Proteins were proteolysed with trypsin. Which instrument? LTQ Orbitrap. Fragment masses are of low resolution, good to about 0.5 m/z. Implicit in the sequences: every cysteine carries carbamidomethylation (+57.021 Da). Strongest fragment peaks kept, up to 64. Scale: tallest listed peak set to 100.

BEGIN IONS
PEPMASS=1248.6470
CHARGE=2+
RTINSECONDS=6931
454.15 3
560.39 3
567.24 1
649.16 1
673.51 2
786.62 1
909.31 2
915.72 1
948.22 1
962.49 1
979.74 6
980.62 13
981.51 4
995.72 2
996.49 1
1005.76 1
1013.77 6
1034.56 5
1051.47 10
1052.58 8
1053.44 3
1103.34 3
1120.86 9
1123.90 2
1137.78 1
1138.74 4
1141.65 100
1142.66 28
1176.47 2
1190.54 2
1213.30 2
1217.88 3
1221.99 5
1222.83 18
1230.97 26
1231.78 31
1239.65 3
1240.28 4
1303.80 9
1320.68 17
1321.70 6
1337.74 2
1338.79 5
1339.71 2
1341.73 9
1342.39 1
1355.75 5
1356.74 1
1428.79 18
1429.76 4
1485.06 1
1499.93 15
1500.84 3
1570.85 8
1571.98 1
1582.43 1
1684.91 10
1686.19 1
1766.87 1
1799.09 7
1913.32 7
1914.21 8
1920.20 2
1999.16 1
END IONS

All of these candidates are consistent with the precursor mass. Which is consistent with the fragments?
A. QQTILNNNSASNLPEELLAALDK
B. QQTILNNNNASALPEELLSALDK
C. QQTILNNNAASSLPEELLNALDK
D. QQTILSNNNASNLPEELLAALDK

Chosen: C (QQTILNNNAASSLPEELLNALDK).

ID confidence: 0.99
Assigned peaks:
b4-NH3 454.15
y5 560.39
y6 673.51
b9-NH3 980.62
b9-NH3 13C 981.51
y19++ 1013.77
b10-NH3 1051.47
b10-NH3 13C 1052.58
y21++ 1120.86
y10 1141.65
y10 13C 1142.66
parent-H2O++ 1239.65
b13-H2O 1337.74
b13-NH3 1338.79
b13-NH3 13C 1339.71
y12 1341.73
b13 1355.75
b13 13C 1356.74
y13 1428.79
y13 13C 1429.76
y14 1499.93
y14 13C 1500.84
y15 1570.85
y15 13C 1571.98
y16 1684.91
y17 1799.09